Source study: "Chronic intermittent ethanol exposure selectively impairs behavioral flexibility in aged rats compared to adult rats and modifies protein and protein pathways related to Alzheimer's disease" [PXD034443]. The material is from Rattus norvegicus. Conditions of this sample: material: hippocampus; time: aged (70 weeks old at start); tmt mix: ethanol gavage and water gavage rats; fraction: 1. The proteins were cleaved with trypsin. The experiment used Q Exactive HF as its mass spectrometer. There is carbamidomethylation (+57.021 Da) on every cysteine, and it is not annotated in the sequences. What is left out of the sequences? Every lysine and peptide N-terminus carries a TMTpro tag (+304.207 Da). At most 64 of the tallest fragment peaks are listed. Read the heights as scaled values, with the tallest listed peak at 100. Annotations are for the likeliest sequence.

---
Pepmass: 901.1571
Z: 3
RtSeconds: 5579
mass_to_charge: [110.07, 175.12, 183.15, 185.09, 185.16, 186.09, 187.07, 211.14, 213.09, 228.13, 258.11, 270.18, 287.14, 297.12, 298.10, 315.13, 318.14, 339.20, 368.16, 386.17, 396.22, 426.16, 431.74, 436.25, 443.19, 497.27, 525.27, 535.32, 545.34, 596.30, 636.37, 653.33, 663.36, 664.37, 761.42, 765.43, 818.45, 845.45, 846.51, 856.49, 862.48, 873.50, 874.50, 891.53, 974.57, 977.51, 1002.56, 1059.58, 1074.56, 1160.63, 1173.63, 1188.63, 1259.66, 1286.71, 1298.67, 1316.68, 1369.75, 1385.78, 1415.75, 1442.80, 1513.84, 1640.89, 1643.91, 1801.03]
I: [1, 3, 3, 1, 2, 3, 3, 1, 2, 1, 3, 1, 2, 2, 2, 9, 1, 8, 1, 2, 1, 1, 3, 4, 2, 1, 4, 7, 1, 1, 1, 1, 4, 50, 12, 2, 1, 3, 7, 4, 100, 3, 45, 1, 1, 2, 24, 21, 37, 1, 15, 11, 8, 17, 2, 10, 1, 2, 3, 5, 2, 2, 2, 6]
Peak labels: y1 at 175.12, y5 at 545.34, y7 at 765.43, y8 at 862.48, y8^2 at 431.74, y9 at 977.51, y10 at 1074.56, y11 at 1173.63, y12 at 1286.71, y13 at 1385.78, y14 at 1442.80, y15 at 1513.84, b1 at 436.25, b2 at 535.32, b3 at 664.37, b4 at 761.42, b5 at 874.50, b6 at 1002.56, b7 at 1059.58, b8 at 1188.63, b9 at 1259.66, b10 at 1316.68, b11 at 1415.75, y8-NH3 at 845.45, b5-H2O at 856.49, b10-H2O at 1298.67, a3 at 636.37, a5 at 846.51, a6 at 974.57, a8 at 1160.63, int(PI-CO) at 183.15, int(PD-CO) at 185.09, int(QG) at 186.09, int(GE) at 187.07, int(PI) at 211.14, int(PD) at 213.09, int(AGV) at 228.13, int(GEA) at 258.11, int(GVI) at 270.18, int(QGE-H2O) at 297.12, int(QGE) at 315.13, int(PGY) at 318.14, int(PIQ) at 339.20, int(QGEA) at 386.17, int(PIQG) at 396.22, int(PIQGE) at 525.27, int(PIQGEA) at 596.30
Rank 1: MVEPIQGEAGVIVPDPGYLTGVR, 99%
Molecular formula: C115[13C]7H198N28[15N]2O36S
Backbone bonds with an ion: 18 of 22
Protein: Ornithine aminotransferase, mitochondrial (Oat, P04182)
Protein's organism: Rattus norvegicus
Peptide ends: one end was not made by the enzyme